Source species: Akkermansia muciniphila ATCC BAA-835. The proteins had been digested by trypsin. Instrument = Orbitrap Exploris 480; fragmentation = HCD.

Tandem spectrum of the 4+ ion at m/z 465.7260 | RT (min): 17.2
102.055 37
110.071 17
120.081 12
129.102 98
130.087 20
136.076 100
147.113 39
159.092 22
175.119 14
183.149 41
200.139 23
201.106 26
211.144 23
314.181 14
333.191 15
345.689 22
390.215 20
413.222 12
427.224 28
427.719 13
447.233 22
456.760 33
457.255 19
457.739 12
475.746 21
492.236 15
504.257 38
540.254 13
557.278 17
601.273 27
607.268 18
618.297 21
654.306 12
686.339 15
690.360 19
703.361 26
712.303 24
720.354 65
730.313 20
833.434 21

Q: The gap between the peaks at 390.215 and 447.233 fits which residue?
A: gap=57.018; residue=glycine (G); residue mass=57.021

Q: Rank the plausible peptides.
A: AKNPAAHYPYENGGGWK - confident

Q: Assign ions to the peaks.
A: 102.06 imm(E), 110.07 imm(H), 129.10 y1-18, 130.09 y1-17, 136.08 imm(Y), 147.11 y1, 159.09 imm(W), 200.14 b2, 314.18 b3, 333.19 y2, 345.69 b7^2, 390.22 y3, 427.22 b8^2, 447.23 y4, 475.75 b9^2, 504.26 y5, 540.25 int. PAAHY, 557.28 b10^2, 601.27 y6-17, 618.30 y6, 654.31 y11^2, 690.36 b7, 730.31 y7-17